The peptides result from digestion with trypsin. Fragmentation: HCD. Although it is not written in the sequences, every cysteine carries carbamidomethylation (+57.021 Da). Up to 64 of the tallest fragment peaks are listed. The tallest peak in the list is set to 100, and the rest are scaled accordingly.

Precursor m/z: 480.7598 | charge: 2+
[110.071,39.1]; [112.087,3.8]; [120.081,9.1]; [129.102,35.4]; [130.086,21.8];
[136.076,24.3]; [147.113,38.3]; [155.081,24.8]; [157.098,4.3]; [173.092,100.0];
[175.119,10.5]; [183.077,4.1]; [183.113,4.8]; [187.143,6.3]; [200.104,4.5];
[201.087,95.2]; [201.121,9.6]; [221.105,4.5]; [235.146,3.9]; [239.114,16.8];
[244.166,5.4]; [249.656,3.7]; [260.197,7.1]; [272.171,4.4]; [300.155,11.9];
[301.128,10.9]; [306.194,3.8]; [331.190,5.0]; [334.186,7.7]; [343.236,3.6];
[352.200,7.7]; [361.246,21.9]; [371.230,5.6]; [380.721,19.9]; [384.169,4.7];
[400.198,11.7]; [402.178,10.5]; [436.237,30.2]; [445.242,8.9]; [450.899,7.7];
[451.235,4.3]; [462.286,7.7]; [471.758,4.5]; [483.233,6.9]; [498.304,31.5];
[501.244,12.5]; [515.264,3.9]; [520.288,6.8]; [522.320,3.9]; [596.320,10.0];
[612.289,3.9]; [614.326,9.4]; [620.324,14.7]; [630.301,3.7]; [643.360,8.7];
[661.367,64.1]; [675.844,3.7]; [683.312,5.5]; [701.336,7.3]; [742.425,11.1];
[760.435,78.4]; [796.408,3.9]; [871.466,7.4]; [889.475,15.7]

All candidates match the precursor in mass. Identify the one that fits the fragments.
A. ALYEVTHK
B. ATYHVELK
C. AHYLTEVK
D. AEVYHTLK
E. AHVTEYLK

Select D (AEVYHTLK). Matched b and y ions: 3 for A, 6 for B, 3 for C, 13 for D and 5 for E.

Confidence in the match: confident
Ion assignments: immonium H at 110.071, y1-H2O at 129.102, y1-NH3 at 130.086, immonium Y at 136.076, y1 at 147.113, a2 at 173.092, b2-H2O at 183.077, b2 at 201.087, internal HT-H2O at 221.105, internal HT at 239.114, y4(2+) at 249.656, y2 at 260.197, b3 at 300.155, internal YH at 301.128, y5(2+) at 331.190, internal HTL-H2O at 334.186, y3-H2O at 343.236, internal HTL at 352.200, y3 at 361.246, y6(2+) at 380.721, internal YHT-H2O at 384.169, internal VYH at 400.198, internal YHT at 402.178, y7-H2O(2+) at 436.237, y7(2+) at 445.242, precursor-H2O(2+) at 471.758, y4 at 498.304, internal VYHT at 501.244, internal YHTL at 515.264, y5-H2O at 643.360, y5 at 661.367, b6-H2O at 683.312, y6-H2O at 742.425, y6 at 760.435, y7-H2O at 871.466, y7 at 889.475